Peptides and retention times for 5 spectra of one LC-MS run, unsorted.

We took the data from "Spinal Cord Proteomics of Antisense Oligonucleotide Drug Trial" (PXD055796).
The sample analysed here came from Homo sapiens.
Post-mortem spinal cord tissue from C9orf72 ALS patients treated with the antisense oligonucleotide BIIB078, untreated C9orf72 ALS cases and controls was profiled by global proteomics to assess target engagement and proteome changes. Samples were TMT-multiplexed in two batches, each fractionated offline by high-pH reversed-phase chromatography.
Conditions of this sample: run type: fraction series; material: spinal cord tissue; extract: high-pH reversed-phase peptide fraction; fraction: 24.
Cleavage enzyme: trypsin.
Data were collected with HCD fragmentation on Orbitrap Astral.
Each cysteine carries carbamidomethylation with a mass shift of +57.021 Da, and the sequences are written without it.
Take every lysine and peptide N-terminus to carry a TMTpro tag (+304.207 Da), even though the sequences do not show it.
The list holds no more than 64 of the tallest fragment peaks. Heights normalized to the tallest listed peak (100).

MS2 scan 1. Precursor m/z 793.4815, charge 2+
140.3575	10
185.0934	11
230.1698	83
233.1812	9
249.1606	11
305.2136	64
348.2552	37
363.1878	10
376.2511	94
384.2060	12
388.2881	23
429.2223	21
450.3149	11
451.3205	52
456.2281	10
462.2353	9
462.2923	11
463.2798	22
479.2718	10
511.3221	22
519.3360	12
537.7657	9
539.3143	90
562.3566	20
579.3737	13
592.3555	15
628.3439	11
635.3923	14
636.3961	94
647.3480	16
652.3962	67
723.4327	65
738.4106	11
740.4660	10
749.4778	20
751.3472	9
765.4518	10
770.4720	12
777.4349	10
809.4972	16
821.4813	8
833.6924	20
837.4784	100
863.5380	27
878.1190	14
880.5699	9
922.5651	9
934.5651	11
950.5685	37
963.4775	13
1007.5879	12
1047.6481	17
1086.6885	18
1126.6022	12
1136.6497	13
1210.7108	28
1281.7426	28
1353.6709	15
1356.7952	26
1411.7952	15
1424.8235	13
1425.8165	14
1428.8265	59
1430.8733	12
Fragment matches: 305.2136 [intact tag] | 348.2552 [a1] | 376.2511 [b1] | 451.3205 [y1] | 462.2353 [YLAN internal] | 511.3221 [a2] | 539.3143 [b2] | 562.3566 [y2-NH3] | 579.3737 [y2] | 636.3961 [y3] | 652.3962 [b3] | 723.4327 [b4] | 749.4778 [y4] | 837.4784 [b5] | 863.5380 [y5] | 922.5651 [a6] | 934.5651 [y6] | 950.5685 [b6] | 1007.5879 [b7] | 1047.6481 [y7] | 1210.7108 [y8]
Possible identities:
1. AYLANIGQK (high, 99%)
Recorded at 6.5 min

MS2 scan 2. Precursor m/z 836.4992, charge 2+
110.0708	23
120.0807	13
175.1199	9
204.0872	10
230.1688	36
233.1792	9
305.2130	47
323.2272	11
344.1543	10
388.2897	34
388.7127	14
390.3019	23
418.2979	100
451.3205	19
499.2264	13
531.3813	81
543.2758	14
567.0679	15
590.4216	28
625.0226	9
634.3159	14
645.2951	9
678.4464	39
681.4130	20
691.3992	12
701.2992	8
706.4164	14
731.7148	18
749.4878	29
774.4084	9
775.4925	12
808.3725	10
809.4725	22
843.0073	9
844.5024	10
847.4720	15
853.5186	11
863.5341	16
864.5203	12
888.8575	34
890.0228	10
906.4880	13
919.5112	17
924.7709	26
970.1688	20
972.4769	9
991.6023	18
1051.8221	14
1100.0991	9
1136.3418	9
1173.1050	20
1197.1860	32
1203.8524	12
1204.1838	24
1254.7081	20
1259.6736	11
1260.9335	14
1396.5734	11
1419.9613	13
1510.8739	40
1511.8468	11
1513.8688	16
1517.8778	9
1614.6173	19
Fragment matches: 120.0807 [Imm-F] | 305.2130 [intact tag] | 344.1543 [NQT internal] | 390.3019 [a1] | 418.2979 [b1] | 451.3205 [y1] | 531.3813 [b2] | 678.4464 [b3] | 681.4130 [y3] | 749.4878 [b4] | 809.4725 [y4] | 863.5341 [b5] | 906.4880 [y5-NH3] | 991.6023 [b6] | 1254.7081 [y8]
Possible identities:
1. LLFANQTEK (high, 99%)
Recorded at 8.0 min

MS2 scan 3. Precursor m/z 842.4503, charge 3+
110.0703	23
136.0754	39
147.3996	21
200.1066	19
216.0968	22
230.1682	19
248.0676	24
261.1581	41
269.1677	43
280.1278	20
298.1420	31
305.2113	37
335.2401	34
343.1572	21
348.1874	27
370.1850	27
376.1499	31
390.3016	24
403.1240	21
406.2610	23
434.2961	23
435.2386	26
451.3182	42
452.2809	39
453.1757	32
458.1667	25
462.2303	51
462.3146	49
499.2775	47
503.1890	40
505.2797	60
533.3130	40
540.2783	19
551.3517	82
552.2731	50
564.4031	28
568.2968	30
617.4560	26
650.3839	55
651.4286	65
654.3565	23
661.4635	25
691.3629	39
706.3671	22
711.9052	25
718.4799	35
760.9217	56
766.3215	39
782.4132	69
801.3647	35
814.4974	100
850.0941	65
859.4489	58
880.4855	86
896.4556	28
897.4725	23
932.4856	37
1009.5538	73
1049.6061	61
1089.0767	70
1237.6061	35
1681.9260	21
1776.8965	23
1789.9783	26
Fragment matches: 136.0754 [Imm-Y] | 305.2113 [intact tag] | 343.1572 [LDN internal] | 434.2961 [y1-NH3] | 451.3182 [y1] | 452.2809 [b1] | 503.1890 [DNIC internal] | 551.3517 [b2] | 564.4031 [y2] | 651.4286 [y3] | 782.4132 [b4] | 814.4974 [y4] | 896.4556 [b6] | 1009.5538 [b7]
Possible identities:
1. FVACGGLDNICSIYSLK (high, 99%)
Recorded at 13.6 min

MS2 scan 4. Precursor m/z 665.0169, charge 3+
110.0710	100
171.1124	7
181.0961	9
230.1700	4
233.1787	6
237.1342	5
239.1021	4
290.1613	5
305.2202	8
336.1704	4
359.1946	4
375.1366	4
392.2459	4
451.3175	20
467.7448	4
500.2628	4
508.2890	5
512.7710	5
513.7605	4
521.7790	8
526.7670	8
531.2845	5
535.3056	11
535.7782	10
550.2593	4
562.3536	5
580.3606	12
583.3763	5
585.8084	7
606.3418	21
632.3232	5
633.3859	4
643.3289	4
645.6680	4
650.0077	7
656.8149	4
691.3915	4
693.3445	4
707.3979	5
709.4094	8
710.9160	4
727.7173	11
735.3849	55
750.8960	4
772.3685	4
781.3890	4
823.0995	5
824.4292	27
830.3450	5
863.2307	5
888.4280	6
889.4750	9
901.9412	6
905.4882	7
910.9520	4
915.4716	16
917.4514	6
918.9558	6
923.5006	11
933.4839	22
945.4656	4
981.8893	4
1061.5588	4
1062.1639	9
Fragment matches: 110.0710 [Imm-H] | 237.1342 [HV internal] | 451.3175 [y1] | 521.7790 [y6-H2O++] | 526.7670 [b7-H2O++] | 535.3056 [b2] | 535.7782 [b7++] | 550.2593 [PTHVN[Deamidated] internal] | 562.3536 [y2-H2O] | 580.3606 [y2] | 606.3418 [b3] | 691.3915 [y3-H2O] | 709.4094 [y3] | 735.3849 [b4] | 824.4292 [y4] | 905.4882 [y5-H2O] | 915.4716 [b6-H2O] | 923.5006 [y5] | 933.4839 [b6]
Possible identities:
1. TEAEPTHVN[Deamidated]EEK (high, 99%)
Recorded at 1.8 min

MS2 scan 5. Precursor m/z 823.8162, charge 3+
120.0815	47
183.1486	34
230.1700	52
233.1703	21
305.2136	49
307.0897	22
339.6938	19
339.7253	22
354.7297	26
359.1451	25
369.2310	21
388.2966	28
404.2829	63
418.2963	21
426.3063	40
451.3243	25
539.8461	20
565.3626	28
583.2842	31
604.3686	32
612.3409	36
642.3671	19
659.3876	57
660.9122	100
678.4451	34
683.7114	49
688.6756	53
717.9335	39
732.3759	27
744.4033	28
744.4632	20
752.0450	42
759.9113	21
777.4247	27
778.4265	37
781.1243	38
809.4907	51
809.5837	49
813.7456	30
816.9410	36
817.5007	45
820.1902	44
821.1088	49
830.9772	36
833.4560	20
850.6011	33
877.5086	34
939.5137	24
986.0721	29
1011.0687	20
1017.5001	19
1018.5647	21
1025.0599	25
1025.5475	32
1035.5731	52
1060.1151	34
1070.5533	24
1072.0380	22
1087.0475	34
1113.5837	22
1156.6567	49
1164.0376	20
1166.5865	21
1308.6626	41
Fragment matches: 305.2136 [intact tag] | 339.7253 [y3++] | 418.2963 [b1] | 451.3243 [y1] | 539.8461 [b4++] | 565.3626 [y2] | 604.3686 [b5++] | 660.9122 [b6++] | 678.4451 [y3] | 717.9335 [b7++] | 809.4907 [y4] | 830.9772 [b9++] | 850.6011 [b2] | 1018.5647 [y6-NH3] | 1035.5731 [y6]
Possible identities:
1. LKPMEINPEMLNK (high, 99%)
Recorded at 10.0 min